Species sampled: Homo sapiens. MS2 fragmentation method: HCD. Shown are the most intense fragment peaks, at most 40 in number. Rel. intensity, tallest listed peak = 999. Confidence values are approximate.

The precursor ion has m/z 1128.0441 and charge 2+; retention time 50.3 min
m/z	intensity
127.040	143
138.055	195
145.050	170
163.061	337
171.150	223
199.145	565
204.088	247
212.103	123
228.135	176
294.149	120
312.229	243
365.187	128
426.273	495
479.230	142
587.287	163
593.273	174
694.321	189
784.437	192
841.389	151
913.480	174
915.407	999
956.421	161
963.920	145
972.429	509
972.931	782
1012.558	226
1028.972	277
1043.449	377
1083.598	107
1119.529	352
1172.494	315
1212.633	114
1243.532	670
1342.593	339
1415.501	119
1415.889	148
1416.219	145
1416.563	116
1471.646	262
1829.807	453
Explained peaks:
a2 171.150
b2 199.145
NP internal 212.103
IN internal 228.135
y2 294.149
b3 312.229
y3 365.187
b4 426.273
y4 479.230
PNFEV internal 587.287
y5 593.273
y6 694.321
b7 784.437
y7 841.389
b8 913.480
y16²⁺ 915.407
y8 956.421
y17-NH3²⁺ 963.920
y17²⁺ 972.429
y17²⁺ 13C 972.931
b9 1012.558
y18²⁺ 1028.972
y9 1043.449
precursor-NH3²⁺ 1119.529
y10 1172.494
b11 1212.633
y11 1243.532
y12 1342.593
y13 1471.646
y16 1829.807
Peptide: VVINPNFEVAESDFTNNAM[Oxidation]K
Confidence: firm
Alternative assignments: n/a
Intensity explained: 84% | Observed mass: 2254.074 Da